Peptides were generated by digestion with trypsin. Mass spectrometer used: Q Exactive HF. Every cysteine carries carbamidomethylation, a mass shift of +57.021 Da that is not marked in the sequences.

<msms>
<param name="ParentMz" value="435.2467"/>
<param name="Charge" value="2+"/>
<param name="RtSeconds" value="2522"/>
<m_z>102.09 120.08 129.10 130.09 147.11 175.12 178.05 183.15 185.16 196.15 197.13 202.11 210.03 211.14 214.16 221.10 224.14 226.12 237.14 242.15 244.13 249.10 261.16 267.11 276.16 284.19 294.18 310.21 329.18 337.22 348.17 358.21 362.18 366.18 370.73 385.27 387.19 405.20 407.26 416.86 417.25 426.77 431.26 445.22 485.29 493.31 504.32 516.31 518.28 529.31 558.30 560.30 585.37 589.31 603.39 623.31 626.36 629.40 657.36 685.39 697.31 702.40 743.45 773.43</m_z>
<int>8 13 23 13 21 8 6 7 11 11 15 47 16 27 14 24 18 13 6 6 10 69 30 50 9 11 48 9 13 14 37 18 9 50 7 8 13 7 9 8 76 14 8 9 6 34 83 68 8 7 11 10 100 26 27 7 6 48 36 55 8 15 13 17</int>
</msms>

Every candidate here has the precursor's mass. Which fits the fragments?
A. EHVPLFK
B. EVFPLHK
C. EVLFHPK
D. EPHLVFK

A, that is, EHVPLFK. Matched b and y ions by option: 8 for A, 2 for B, 2 for C and 3 for D.

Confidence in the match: 99%
Peak annotations: immonium F 120.08, y1-H2O 129.10, y1-NH3 130.09, y1 147.11, b2-H2O 249.10, b2 267.11, y2 294.18, int(VPL) 310.21, b3-H2O 348.17, int(PLF) 358.21, b3 366.18, y6^2+ 370.73, y3 407.26, b4-H2O 445.22, y4 504.32, b5-H2O 558.30, y5 603.39